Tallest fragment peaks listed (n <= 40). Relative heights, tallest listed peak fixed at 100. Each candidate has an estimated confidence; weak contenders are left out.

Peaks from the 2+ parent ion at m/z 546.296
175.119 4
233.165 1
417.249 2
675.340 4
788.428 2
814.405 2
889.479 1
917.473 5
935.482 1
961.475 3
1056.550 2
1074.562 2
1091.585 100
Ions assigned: 175.119 y(1) +R, 417.249 y(3) +LE, 675.340 b(5), 788.428 b(6) +L, 917.473 b(7) +E, 814.405 y(6)-17, 961.475 y(7)-17, 233.165 a(2), 889.479 a(7), 1091.585 prec
Best candidate: LFREELER, probable
Matched intensity: 96%
Bond coverage: 3 of 7
Observed mass: 1090.577 Da
Order taken from the database: L1-E5

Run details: Organisms in this study: Spodoptera frugiperda and Trichoplusia ni. Sample details: strain: High Five; material: cells; extract: tryptic peptides, high pH reversed-phase prefractionated; method: MaxQuant Andromeda peak list, HCD FTMS. Cleaved with trypsin. Processing: isotope clusters collapsed and converted to charge 1; other peaks left as measured.